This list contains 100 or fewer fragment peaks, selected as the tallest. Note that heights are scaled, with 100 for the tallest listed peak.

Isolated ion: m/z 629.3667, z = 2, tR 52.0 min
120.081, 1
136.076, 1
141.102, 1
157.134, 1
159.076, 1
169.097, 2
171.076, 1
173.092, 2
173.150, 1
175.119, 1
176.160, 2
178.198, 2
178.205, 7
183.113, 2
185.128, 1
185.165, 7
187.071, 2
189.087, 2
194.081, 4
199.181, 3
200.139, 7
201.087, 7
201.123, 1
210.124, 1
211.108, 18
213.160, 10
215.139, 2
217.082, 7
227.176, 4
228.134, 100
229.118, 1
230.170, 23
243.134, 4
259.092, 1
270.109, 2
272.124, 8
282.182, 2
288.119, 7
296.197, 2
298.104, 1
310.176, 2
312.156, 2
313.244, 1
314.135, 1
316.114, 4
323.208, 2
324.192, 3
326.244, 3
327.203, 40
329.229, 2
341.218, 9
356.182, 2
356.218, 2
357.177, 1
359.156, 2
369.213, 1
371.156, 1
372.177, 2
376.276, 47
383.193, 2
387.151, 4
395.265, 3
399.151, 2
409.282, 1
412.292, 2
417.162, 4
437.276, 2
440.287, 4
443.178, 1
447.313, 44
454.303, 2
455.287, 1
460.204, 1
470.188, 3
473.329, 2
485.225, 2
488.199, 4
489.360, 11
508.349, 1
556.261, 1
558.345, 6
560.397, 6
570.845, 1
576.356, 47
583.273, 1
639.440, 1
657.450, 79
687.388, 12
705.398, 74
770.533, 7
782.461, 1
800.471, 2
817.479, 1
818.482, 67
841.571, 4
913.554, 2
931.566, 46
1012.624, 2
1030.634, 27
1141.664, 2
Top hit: TDAEALPALK(tmt)
Estimated probability: 0.99
Modified residues: a TMT 6/10/11-plex tag on K10
Precursor mass error: +0.7 ppm
Share of listed intensity explained: 27%
Bond coverage: 8 of 9
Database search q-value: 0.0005
Neutral mass: 1256.719 Da
Residues the ladder does not order: T1-D2
Labelled peaks: {"y1": 376.28, "y2": 489.36, "y3": 560.40, "y4": 657.45, "y5": 770.53, "y6": 841.57, "b2": 217.08, "b3": 288.12, "b4": 417.16, "b5": 488.20, "y4-H2O": 639.44, "b3-H2O": 270.11, "b4-H2O": 399.15, "b5-H2O": 470.19, "b6-H2O": 583.27, "a2": 189.09, "a5": 460.20, "int AEA": 272.12, "int ALP": 282.18, "int DAE-H2O": 298.10, "int DAE": 316.11, "int DAEA": 387.15, "int LPAL": 395.27, "tag ion": 230.17}

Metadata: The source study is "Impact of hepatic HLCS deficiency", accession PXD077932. Taxon: Mus musculus. Sample details: run type: fraction series; material: liver; genotype: Hlcs floxed; time: 24 h fasted; tmt mix: eGFP-injected control and iCre-injected Hlcs liver knockout; fraction: 20. The digest was prepared with trypsin. The fragmentation method was HCD, and the measurements were made on Orbitrap Fusion Lumos.